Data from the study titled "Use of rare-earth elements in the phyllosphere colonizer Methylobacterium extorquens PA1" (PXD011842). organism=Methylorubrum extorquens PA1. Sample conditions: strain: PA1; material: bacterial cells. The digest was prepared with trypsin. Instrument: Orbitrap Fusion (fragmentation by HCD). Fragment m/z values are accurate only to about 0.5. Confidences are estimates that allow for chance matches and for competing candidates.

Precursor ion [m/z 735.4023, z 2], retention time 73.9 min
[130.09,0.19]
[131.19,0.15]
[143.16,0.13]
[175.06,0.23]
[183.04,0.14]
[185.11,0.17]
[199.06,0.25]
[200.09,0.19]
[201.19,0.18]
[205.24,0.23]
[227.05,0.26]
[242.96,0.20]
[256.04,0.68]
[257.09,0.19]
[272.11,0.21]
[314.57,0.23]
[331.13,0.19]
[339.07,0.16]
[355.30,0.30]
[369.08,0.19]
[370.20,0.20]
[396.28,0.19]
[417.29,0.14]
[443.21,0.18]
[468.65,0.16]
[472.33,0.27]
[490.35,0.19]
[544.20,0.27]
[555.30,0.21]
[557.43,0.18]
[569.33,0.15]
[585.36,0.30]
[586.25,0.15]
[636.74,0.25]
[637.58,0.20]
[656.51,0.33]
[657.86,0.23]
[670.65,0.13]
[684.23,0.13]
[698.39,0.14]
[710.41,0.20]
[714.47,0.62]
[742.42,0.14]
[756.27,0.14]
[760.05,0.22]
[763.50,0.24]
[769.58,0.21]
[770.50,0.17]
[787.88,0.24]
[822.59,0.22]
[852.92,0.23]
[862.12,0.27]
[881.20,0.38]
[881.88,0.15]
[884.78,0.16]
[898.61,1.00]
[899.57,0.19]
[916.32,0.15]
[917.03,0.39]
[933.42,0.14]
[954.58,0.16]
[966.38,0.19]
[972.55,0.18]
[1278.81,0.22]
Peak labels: y_1 +R = 175.06, y_2 +P = 272.11, y_4 +SL = 472.33, y_5 +I = 585.36, y_6 +A = 656.51, y_7 +L = 769.58, y_8 +E = 898.61, b_6-NH3 = 555.30, b_7-NH3 = 684.23, a_6 = 544.20, y_5 isotope = 586.25, y_8 isotope = 899.57
Proposed sequence: ASENGIELAISLPR
Confidence: 98%
Alternative assignments: none in contention
Monoisotopic mass: 1468.7886 Da
Bond coverage: 7 of 13
Taxon: Methylorubrum extorquens
Observed mass: 1468.790 Da
Residues whose order the peaks leave open: A1-I6, S11-L12